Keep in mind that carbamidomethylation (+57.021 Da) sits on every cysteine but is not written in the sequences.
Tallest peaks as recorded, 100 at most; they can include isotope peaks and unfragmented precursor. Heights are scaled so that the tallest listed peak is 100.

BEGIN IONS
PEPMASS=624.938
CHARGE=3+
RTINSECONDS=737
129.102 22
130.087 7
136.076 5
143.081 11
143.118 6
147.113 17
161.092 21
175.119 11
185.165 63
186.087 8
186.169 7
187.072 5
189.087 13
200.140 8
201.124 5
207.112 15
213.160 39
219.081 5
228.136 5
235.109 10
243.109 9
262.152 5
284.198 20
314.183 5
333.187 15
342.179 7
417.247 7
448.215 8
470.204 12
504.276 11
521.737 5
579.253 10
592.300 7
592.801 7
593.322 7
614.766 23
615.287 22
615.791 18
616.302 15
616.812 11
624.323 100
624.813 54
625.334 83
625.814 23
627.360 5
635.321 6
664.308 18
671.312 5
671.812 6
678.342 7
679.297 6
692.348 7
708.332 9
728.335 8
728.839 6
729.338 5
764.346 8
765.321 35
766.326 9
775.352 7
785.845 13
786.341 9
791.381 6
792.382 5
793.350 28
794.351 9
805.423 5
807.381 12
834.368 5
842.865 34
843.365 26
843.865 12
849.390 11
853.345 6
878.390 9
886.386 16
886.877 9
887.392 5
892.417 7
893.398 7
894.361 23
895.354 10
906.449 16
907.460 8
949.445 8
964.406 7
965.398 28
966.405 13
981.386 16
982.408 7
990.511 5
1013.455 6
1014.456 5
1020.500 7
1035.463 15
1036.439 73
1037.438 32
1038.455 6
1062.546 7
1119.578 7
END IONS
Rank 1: TSNDNIGEAGVECSGNVK with a sodium ion in place of a proton (+21.982 Da); the site is not settled
Posterior probability: 0.90
Other candidates: none
Neutral mass: 1871.792 Da
Annotated peaks: 147.113 is y1+, 417.247 is y4+, 504.276 is y5+, 664.308 is y6+, 793.350 is y7+, 892.417 is y8+, 949.445 is y9+, 614.766 is y12++, 671.312 is y13++, 728.335 is y14++, 785.845 is y15++, 842.865 is y16++, 886.386 is y17++, 189.087 is b2+, 853.345 is b8+, 981.386 is b10+, 129.102 is y1-H2O+, 130.087 is y1-NH3+, 775.352 is y7-H2O+, 834.368 is y16-NH3++, 161.092 is a2+, 228.136 is int(AGV), 671.812 is y13++ M+1, 728.839 is y14++ M+1, 729.338 is y14++ M+2, 786.341 is y15++ M+1, 794.351 is y7+ M+1, 843.365 is y16++ M+1, 843.865 is y16++ M+2

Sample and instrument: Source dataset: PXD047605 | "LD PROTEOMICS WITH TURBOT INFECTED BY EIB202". The biological material was derived from Scophthalmus maximus. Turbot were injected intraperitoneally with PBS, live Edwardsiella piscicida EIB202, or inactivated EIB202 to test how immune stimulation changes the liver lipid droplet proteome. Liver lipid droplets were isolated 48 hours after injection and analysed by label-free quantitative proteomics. The digest was prepared with trypsin. Recorded with HCD fragmentation (instrument: Q Exactive HF).